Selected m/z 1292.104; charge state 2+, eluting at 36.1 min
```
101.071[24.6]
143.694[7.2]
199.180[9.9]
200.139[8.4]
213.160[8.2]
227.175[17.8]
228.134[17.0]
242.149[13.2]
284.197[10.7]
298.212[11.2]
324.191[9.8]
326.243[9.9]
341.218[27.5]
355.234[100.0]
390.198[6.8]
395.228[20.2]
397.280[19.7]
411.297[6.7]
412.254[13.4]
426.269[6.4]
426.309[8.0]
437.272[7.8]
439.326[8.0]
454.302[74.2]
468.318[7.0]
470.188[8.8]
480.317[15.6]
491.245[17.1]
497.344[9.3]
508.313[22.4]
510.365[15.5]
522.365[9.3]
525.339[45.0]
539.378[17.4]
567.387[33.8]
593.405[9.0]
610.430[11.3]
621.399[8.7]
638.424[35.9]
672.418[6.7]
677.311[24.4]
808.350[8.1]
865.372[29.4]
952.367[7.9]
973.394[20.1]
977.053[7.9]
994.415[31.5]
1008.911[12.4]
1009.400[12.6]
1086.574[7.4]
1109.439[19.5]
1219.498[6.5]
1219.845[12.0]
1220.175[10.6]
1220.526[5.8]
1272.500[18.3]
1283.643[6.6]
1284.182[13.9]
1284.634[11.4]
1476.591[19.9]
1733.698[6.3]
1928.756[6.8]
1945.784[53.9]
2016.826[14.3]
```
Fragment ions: {"y(3) +NEK": 390.198, "y(4) +T": 491.245, "y(6) +GE": 677.311, "y(7) +M": 808.350, "y(8) +G": 865.372, "y(9) +E": 994.415, "y(10) +D": 1109.439, "y(11) +Y": 1272.500, "y(13) +GF": 1476.591, "y(15) +EQ": 1733.698, "y(17) +PD": 1945.784, "y(17)++": 973.394, "y(18) +A": 2016.826, "y(18)++": 1008.911, "b(2) +LL": 227.175, "b(3) +Q": 355.234, "b(4) +V": 454.302, "b(5) +L": 567.387, "b(6) +A": 638.424, "y(17)-NH3": 1928.756, "b(4)-NH3": 437.272, "b(6)-NH3": 621.399, "a(2)": 199.180, "a(4)": 426.309, "a(6)": 610.430, "internal-QV-CO": 200.139, "internal-VL": 213.160, "internal-QV": 228.134, "internal-LQ": 242.149, "internal-VLA": 284.197, "internal-LQV": 341.218, "internal-QVLA": 412.254, "internal-PDEQ": 470.188, "imm. Q": 101.071}
Shortlist:
  LLQVLAPDEQGFYDEGMGETNEK (prob. 0.99)
Matched intensity: 67%
Cleavages seen: 15 of 22
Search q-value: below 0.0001
Observed mass: 2582.193 Da

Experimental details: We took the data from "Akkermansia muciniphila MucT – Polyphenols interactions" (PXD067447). The material is from Akkermansia muciniphila ATCC BAA-835. The sample: strain: MucT (ATCC BAA-835); material: cells; medium: basal medium; treatment: vehicle control; time: 12 h. Digestion of the proteins employed trypsin. Instrument: Orbitrap Exploris 480, HCD.